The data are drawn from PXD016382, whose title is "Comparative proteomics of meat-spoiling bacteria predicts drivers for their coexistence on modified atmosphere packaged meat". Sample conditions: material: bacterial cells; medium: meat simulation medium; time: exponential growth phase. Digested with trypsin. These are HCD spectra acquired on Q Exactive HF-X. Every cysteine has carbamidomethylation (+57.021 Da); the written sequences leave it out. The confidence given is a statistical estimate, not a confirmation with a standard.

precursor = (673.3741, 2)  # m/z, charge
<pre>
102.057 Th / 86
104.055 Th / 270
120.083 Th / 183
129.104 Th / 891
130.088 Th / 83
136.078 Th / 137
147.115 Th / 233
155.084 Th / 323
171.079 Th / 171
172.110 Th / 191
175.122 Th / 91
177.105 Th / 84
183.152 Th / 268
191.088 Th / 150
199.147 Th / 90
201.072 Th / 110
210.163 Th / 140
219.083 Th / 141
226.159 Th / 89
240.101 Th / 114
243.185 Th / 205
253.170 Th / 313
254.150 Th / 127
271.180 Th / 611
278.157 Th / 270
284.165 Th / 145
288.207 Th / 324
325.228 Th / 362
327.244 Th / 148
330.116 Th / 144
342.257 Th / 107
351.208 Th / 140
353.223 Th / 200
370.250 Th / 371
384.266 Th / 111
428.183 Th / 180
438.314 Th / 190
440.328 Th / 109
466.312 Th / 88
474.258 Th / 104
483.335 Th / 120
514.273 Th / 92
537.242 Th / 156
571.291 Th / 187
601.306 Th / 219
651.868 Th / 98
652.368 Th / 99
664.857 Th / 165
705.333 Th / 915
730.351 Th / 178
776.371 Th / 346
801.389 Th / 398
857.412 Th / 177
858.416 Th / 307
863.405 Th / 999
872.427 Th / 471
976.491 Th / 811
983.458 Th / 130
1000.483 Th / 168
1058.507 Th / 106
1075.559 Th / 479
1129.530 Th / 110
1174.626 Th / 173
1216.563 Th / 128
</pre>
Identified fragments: 147.115 y1 +K | 278.157 y2 +M | 537.242 y5 +SGD | 705.333 y7 +PA | 776.371 y8 +A | 863.405 y9 +S | 976.491 y10 +I | 1075.559 y11 +V | 1174.626 y12 +V | 172.110 b1 +[Carbamyl]-K | 271.180 b2 +V | 370.250 b3 +V | 483.335 b4 +I | 129.104 y1-H2O | 130.088 y1-NH3 | 253.170 b2-H2O | 254.150 b2-NH3 | 353.223 b3-NH3 | 466.312 b4-NH3 | 243.185 a2 | 342.257 a3 | 664.857 precursor-NH3^2 | 199.147 int(VV) | 428.183 int(PASGD) | 104.055 Imm-M
ID: [Carbamyl]-KVVISAPASGDMK
Probability: 90%
Modified residues: carbamylation on the N-terminus
Formula: C57H100N16O19S
Precursor mass error: +19.7 ppm
Intensity explained: 55%
Bonds covered: 9 of 12
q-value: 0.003